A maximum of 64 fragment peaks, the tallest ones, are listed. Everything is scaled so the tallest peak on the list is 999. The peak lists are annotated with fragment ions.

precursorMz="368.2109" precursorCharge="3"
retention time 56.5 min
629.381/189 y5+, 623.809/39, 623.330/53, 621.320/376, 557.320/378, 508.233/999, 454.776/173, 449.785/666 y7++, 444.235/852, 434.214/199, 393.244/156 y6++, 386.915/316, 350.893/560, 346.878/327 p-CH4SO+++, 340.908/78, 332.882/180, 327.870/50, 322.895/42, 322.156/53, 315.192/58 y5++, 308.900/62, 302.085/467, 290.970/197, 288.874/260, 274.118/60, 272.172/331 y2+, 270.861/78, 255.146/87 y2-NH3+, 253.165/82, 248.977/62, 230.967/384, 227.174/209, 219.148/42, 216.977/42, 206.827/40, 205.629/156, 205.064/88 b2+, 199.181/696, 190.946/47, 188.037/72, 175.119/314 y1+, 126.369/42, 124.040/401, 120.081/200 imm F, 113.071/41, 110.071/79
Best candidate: GM(+15.99)IRPFLPR
Reliability: 0.99
Formula: C50H83N15O11S | Monoisotopic mass: 1101.6117 Da | Mass error: -0.8 ppm | Intensity explained: 24% | Observed mass: 1101.611 Da

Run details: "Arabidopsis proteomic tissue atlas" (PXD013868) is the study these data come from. The sample was taken from Arabidopsis thaliana. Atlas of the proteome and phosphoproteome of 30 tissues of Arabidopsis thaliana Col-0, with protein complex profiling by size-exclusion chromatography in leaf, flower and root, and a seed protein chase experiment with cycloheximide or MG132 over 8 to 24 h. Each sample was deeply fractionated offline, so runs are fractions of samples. Recorded for this sample: strain: Columbia-0; genotype: wild type. The proteins underwent trypsin digestion. The peptide ions were fragmented by HCD; the mass spectrometer was Q Exactive HF.